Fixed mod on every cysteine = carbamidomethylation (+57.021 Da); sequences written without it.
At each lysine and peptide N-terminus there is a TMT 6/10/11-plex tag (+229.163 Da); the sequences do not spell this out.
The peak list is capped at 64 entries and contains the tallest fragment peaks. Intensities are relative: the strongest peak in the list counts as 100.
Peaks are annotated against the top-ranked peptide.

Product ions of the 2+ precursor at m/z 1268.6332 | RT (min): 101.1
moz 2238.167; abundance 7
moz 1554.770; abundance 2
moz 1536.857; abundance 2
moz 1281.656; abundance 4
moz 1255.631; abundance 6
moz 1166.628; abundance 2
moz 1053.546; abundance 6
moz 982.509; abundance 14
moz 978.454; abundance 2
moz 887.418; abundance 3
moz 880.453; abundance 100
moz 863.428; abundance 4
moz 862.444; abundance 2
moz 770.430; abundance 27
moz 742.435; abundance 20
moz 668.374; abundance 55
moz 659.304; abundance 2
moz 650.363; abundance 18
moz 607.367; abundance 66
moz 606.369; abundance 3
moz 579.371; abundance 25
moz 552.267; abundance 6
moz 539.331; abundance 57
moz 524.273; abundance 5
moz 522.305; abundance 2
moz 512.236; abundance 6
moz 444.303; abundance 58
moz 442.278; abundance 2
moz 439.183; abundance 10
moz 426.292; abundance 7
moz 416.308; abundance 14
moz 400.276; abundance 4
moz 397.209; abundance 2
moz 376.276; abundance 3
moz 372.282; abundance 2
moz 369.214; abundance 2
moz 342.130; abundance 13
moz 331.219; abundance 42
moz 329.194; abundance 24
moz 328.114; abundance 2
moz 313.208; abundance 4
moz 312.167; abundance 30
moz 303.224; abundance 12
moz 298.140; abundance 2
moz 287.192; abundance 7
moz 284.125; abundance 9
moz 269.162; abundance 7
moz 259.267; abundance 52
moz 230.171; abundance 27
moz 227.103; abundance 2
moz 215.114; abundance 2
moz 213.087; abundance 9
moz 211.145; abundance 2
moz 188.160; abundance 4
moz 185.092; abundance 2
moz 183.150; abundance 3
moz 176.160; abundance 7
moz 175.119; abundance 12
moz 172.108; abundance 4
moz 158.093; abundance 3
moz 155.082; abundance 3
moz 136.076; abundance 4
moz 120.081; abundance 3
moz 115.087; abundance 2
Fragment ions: 175.119 is y1 | 329.194 is y3 | 442.278 is y4 | 539.331 is y5 | 668.374 is y6 | 880.453 is y8 | 1255.631 is y11 | 1554.770 is y14 | 331.219 is b1 | 444.303 is b2 | 607.367 is b3 | 770.430 is b4 | 982.509 is b6 | 1053.546 is b7 | 1166.628 is b8 | 1281.656 is b9 | 158.093 is y1-NH3 | 215.114 is y2-NH3 | 312.167 is y3-NH3 | 522.305 is y5-NH3 | 650.363 is y6-H2O | 862.444 is y8-H2O | 863.428 is y8-NH3 | 978.454 is y9-NH3 | 426.292 is b2-H2O | 303.224 is a1 | 416.308 is a2 | 579.371 is a3 | 742.435 is a4 | 155.082 is internal-PG | 183.150 is internal-PI-CO | 185.092 is internal-PD-CO | 211.145 is internal-PI | 213.087 is internal-PD | 227.103 is internal-EP | 284.125 is internal-PDA | 328.114 is internal-DPD | 342.130 is internal-PDE | 397.209 is internal-PDAI | 439.183 is internal-PDEP | 512.236 is internal-PDAID | 552.267 is internal-PDEPI | 659.304 is internal-PDAIDF | 120.081 is F immonium | 136.076 is Y immonium | 230.171 is whole tag
Assignment: TLYYPDAIDFLDPDEPIPGR (highly likely, 90%)
Modifications: only the fixed ones | Theoretical neutral mass: 2535.2736 Da | Error: -8.6 ppm | Matched intensity: 86% | Bonds covered: 14 of 19 | Residues the ladder does not order: P5-D6, F10-D12, P13-D14, P18-G19

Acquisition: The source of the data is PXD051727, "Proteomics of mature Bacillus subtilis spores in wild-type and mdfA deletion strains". Taxonomy: Bacillus subtilis PY79. The study asks how metabolic differentiation during sporulation, which depends on the mdfA (yjbA) gene, affects the proteome of mature Bacillus subtilis spores. Wild-type and mdfA deletion spores were labelled with two TMT10plex tags (129C and 130N), combined, and split into eight high-pH reversed-phase fractions. Recorded for this sample: strain: PY79; material: mature spores; extract: high pH reversed-phase peptide fraction; fraction: 3. The digesting enzyme was trypsin. Spectra from Orbitrap Fusion.